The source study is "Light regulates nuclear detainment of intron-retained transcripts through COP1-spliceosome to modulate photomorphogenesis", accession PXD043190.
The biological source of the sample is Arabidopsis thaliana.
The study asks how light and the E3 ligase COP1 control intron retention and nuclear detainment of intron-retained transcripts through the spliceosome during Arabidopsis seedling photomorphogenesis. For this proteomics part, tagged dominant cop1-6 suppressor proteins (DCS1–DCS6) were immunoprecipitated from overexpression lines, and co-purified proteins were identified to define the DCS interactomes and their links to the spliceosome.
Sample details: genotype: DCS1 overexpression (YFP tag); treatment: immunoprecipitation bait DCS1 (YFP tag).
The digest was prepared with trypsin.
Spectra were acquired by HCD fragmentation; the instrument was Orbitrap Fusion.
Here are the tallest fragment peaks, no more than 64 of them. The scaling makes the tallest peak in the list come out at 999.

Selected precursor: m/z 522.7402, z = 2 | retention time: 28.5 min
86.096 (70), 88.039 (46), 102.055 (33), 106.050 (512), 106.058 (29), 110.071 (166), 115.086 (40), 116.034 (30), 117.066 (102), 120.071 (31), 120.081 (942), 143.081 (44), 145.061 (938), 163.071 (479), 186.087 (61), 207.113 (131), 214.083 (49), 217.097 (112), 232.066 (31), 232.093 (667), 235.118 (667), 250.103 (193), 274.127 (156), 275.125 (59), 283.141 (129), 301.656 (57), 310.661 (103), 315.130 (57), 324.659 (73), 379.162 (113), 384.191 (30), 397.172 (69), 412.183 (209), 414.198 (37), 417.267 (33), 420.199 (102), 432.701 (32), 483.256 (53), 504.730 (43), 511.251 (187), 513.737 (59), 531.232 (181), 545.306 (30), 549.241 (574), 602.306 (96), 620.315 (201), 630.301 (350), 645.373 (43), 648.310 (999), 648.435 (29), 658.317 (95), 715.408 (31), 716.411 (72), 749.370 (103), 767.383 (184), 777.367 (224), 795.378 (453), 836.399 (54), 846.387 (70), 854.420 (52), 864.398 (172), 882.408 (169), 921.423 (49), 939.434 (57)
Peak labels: 648.31 -> b6+, 120.08 -> immonium F, 145.06 -> y2-H2O+, 232.09 -> y3-H2O+, 235.12 -> b2+, 549.24 -> b5+, 106.05 -> y1+, 163.07 -> y2+, 795.38 -> b7+, 630.30 -> b6-H2O+, 777.37 -> b7-H2O+, 412.18 -> PGQE internal, 620.32 -> a6+, 250.10 -> y3+, 511.25 -> PGQEV internal, 767.38 -> a7+, 531.23 -> b5-H2O+, 864.40 -> b8-H2O+, 882.41 -> b8+, 110.07 -> immonium H, 274.13 -> b3-H2O+, 283.14 -> PGQ internal, 379.16 -> y4-H2O+, 420.20 -> b4+, 658.32 -> PGQEVF internal, 324.66 -> b6++, 397.17 -> y4+, 186.09 -> GQ internal, 275.13 -> b5++, 513.74 -> precursor-H2O++, 315.13 -> GQE internal, 939.43 -> b9+, 854.42 -> a8+, 921.42 -> b9-H2O+, 88.04 -> y1-H2O+, 414.20 -> GQEV internal, 102.06 -> immonium E, 432.70 -> b8-H2O++
Potential peptides: {"HPGQEVFSGS": 0.99}
Calculated monoisotopic mass: 1043.4672 Da; Precursor mass error: -1.3 ppm; Explained intensity: 87%; Peptide ends: one end was not made by the enzyme